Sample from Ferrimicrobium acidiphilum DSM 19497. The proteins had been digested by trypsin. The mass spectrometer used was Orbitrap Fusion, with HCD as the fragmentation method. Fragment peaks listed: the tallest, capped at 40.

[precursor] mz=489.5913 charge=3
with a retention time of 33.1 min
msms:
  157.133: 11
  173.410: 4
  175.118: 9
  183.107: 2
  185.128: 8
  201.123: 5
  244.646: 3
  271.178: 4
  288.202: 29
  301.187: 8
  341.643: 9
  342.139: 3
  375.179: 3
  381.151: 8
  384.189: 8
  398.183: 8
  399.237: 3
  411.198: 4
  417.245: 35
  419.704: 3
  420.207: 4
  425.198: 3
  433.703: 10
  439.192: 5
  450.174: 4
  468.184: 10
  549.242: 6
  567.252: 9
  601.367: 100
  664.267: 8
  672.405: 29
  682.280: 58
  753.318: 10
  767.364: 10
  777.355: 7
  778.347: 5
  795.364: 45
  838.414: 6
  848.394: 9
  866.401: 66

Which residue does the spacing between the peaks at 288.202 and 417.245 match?
They sit 129.043 apart, and that matches glutamate (E) (residue mass 129.043).

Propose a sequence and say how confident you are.
DQHSVDLALAELR
Reliability: 0.99

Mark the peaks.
{"601.367": "y5", "866.401": "b8", "682.280": "b6", "795.364": "b7", "417.245": "y3", "672.405": "y6", "288.202": "y2", "157.133": "internal-LA-CO", "468.184": "b4", "433.703": "b8++", "767.364": "a7", "848.394": "b8-H2O", "567.252": "b5", "175.118": "y1", "341.643": "b6++", "301.187": "y5++", "185.128": "internal-LA", "381.151": "b3", "398.183": "b7++", "664.267": "b6-H2O", "777.355": "b7-H2O", "549.242": "b5-H2O", "439.192": "internal-HSVD", "271.178": "y2-NH3", "450.174": "b4-H2O", "399.237": "y3-H2O", "244.646": "y4++"}

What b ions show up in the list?
b3, b4, b5, b6, b7 and b8.